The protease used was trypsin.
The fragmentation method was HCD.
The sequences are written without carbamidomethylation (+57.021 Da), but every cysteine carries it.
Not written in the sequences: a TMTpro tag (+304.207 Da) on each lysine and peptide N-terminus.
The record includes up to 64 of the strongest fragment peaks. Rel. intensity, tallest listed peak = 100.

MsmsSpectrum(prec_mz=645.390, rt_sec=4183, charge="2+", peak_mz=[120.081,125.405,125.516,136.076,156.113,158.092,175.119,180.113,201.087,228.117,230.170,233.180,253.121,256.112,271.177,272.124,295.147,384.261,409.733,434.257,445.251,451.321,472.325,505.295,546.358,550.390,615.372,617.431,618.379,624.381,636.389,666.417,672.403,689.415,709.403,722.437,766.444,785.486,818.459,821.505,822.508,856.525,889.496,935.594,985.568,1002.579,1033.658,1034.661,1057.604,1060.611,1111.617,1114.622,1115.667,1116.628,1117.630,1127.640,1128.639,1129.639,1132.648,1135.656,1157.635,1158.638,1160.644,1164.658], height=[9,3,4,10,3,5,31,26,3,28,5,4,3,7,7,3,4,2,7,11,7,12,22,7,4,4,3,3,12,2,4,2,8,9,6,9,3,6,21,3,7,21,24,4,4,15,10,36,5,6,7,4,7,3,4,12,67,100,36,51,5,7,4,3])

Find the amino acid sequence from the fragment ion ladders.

The uncharged mass of the precursor at m/z 645.390 (2+) is 1288.765 Da.

Take water plus a proton (19.018) as the start and read the y series from the C-terminus:
y1 175.119: +156.101 = R
y ion 472.325: +297.206 = a stretch of undetermined residues
y ion 672.403: +200.078 = perhaps A + E (order unknown)
y ion 785.486: +113.083 = L/I
y ion 856.525: +71.039 = A
Subtract the last y ion from the whole peptide (MH+): 433.25 = E with the terminal +304.21

b series, read from the N-terminus, beginning at a proton (1.007):
b1 434.257: +433.250 = E with the terminal +304.21
b2 505.295: +71.038 = A
b3 618.379: +113.084 = L/I
b4 689.415: +71.036 = A
b5 818.459: +129.044 = E
b6 889.496: +71.037 = A
b7 1002.579: +113.083 = L/I
b8 1115.667: +113.088 = L/I
Final b -> MH+ less water: 156.10 = R

The peptide assignment is EAIAEALLR, for which the calculated mass is 1288.768 Da. The masses do not tell L from I, so that choice is not read from the ladders.

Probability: 99%
Peak identities:
175.119,y1 +R
472.325,y4 +ALL
672.403,y6 +AE
785.486,y7 +I
856.525,y8 +A
434.257,b1 +E
505.295,b2 +A
618.379,b3 +I
689.415,b4 +A
818.459,b5 +E
889.496,b6 +A
1002.579,b7 +L
1115.667,b8 +L
158.092,y1-NH3
271.177,y2-NH3
384.261,y3-NH3
636.389,prec-H2O²⁺
272.124,int AEA